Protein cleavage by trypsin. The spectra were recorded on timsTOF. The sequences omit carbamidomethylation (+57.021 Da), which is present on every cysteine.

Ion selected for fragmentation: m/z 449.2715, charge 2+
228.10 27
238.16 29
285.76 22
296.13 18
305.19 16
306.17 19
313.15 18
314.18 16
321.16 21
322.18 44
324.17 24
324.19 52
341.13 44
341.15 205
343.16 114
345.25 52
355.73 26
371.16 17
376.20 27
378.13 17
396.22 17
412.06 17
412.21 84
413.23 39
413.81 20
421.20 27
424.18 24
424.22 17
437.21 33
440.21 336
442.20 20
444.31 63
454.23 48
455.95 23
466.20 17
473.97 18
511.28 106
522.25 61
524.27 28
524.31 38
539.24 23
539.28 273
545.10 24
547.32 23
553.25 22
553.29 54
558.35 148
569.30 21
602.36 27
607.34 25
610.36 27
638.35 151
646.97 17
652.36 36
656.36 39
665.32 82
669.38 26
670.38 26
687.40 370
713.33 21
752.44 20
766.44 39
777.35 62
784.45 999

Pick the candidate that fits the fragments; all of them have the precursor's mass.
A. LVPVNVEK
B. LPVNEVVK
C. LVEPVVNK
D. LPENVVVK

Answer: D (LPENVVVK).

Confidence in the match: very high, 99%
Peak identities: 345.25 y3, 444.31 y4, 558.35 y5, 687.40 y6, 784.45 y7, 454.23 b4, 553.29 b5, 652.36 b6, 669.38 y6-H2O, 670.38 y6-NH3, 766.44 y7-H2O, 341.15 internal PEN, 343.16 internal ENV, 440.21 internal PENV, 539.28 internal PENVV, 638.35 internal PENVVV